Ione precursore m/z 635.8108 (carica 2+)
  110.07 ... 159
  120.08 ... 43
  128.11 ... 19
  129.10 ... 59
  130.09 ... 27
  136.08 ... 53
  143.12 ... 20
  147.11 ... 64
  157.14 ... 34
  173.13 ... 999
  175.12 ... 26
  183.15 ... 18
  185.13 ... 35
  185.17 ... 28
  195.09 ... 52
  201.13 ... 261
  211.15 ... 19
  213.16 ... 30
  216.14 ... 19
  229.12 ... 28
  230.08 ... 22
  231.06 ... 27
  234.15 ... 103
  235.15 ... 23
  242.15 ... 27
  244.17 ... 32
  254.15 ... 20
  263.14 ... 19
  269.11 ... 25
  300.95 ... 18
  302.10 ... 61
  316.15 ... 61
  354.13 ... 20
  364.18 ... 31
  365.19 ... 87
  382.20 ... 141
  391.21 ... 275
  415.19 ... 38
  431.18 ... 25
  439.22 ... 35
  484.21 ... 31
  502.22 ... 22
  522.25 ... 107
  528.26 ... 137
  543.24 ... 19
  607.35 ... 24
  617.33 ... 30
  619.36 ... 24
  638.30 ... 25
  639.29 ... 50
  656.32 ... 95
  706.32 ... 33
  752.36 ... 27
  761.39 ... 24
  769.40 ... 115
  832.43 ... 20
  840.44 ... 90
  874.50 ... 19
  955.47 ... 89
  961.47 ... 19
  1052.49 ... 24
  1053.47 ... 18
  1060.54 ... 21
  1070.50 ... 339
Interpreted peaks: 129.10 y1-H2O+, 130.09 y1-NH3+, 136.08 imm. Y, 147.11 y1+, 157.14 internal AL-CO, 173.13 a2+, 185.13 internal AL, 201.13 b2+, 216.14 y2-H2O+, 229.12 internal LD, 231.06 internal DD, 234.15 y2+, 242.15 internal LQ, 302.10 internal DDA, 316.15 b3+, 365.19 y3+, 415.19 internal LDDA, 431.18 b4+, 484.21 b5-H2O+, 502.22 b5+, 528.26 y4+, 638.30 y5-H2O+, 639.29 y5-NH3+, 656.32 y5+, 769.40 y6+, 840.44 y7+, 955.47 y8+, 1052.49 y9-H2O+, 1053.47 y9-NH3+, 1070.50 y9+
Peptide call: SLDDALQYMSK
Confidence in the match: 0.99
Molecular formula: C54H87N13O20S | Mass error: +12.5 ppm | Explained intensity: 68% | Backbone bonds with an ion: 9 of 10 | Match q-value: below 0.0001

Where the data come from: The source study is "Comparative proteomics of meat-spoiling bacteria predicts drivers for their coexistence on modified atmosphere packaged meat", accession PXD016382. Sample conditions: material: bacterial cells; medium: meat simulation medium; time: exponential growth phase. The protease used was trypsin. Acquired on Q Exactive HF-X with HCD.